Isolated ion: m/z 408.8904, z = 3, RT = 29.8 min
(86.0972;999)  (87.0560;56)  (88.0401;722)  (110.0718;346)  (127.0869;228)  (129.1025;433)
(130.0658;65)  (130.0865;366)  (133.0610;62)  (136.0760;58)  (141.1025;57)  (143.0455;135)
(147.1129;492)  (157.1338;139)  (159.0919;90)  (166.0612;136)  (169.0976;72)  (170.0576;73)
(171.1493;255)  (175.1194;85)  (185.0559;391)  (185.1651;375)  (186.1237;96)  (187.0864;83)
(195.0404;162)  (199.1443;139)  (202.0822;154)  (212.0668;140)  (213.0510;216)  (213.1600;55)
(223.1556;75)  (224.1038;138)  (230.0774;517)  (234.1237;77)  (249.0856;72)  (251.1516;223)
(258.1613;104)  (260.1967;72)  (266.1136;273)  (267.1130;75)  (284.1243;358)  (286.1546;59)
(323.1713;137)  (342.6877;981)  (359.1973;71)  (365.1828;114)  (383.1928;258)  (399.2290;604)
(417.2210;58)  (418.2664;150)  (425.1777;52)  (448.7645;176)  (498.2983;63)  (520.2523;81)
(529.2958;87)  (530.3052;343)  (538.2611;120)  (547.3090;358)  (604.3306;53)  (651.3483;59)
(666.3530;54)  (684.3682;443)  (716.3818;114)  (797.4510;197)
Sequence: DNVVIHEGTLK [99%]
PTMs: none
Molecular formula: C53H89N15O18
Theoretical neutral mass: 1223.6510 Da
Error: -1.3 ppm
Explained intensity: 66%
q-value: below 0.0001
Protein's organism: Paracoccus denitrificans
Observed mass: 1223.649 Da
Order not fixed by the main ion series: D1-N2, G8-T9
Matched peaks:
y1: 147.11
y2: 260.20
y4: 418.27
y5: 547.31
y6: 684.37
y6^2+: 342.69
y7: 797.45
y7^2+: 399.23
y8^2+: 448.76
y9^2+: 498.30
b2: 230.08
y1-H2O: 129.10
y1-NH3: 130.09
y5-H2O: 529.30
y6-H2O: 666.35
b2-H2O: 212.07
b2-NH3: 213.05
a1: 88.04
a2: 202.08
internal VV-CO: 171.15
internal VI-CO: 185.17
internal VV: 199.14
internal VI: 213.16
internal IH-CO: 223.16
internal IH: 251.15
internal HEGT: 425.18
immonium L/I: 86.10
immonium N: 87.06
immonium H: 110.07

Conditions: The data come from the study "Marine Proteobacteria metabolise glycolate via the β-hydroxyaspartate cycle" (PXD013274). The sample is from Paracoccus denitrificans PD1222. Sample details: strain: PD1222; material: cells; time: mid-exponential phase; extract: SDS lysate, tryptic peptides (SP3). Protease: trypsin. The peptides were measured on Q Exactive.